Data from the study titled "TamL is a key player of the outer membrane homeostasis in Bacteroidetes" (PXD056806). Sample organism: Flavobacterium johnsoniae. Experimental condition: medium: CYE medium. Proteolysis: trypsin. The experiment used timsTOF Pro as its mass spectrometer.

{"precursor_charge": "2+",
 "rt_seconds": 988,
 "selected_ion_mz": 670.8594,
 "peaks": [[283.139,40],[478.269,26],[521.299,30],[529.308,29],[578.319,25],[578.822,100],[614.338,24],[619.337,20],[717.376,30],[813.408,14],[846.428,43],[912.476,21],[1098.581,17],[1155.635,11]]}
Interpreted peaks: y4 at 529.308 | y6 at 717.376 | y7 at 846.428 | y10 at 1155.635 | y10(2+) at 578.319 | b3 at 283.139 | b5-NH3 at 478.269
Best candidate: NAPVLETSREPK
Assignment confidence: 90%
Modifications: none
Theoretical neutral mass: 1339.7096 Da
Explained intensity: 47%
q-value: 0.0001
Residues whose order the peaks leave open: N1-A2, V4-L5, T7-S8, R9-K12